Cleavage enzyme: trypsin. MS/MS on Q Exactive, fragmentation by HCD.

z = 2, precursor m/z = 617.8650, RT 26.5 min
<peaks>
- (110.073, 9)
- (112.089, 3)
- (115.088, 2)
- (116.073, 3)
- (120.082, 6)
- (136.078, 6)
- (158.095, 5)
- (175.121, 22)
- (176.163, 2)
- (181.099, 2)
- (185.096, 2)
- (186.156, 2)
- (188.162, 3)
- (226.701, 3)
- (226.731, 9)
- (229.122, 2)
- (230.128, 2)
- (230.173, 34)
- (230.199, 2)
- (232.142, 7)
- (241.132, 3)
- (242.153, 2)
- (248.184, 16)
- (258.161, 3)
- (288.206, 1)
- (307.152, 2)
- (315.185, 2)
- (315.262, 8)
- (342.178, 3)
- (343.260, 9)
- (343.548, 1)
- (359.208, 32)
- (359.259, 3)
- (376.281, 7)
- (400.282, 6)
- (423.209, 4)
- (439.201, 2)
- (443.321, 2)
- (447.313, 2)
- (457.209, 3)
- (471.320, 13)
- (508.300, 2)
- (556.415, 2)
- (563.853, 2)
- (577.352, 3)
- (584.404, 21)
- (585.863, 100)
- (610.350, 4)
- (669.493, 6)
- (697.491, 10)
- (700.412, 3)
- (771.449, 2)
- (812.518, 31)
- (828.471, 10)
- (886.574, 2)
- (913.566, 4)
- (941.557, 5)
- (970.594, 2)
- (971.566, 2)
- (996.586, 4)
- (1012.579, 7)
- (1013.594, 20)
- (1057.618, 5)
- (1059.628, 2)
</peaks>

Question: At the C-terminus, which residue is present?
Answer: Arginine [R].

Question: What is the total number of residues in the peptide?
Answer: It contains 9 residues.

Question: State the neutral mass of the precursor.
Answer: It is 1233.715 Da, since (m/z − 1.00728) × 2 gives that value.

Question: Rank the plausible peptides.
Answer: [+229.1629]-LGALIDTM[+15.9949]R (99%)

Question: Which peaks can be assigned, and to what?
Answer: y1 = 175.121, y3 = 423.209, b1 = 343.260, b2 = 400.282, b3 = 471.320, b4 = 584.404, b5 = 697.491, b6 = 812.518, b7 = 913.566, y1-NH3 = 158.095, y2-CH4SO = 258.161, y3-CH4SO = 359.208, y6-CH4SO = 700.412, y7-CH4SO = 771.449, y8-CH4SO = 828.471, a1 = 315.262, a3 = 443.321, a4 = 556.415, a5 = 669.493, prec-CH4SO++ = 585.863, int. GAL = 242.153, immonium R-NH3 = 112.089, intact tag = 230.173

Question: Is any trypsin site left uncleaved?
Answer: Zero.

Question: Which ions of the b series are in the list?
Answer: b1, b2, b3, b4, b5, b6 and b7.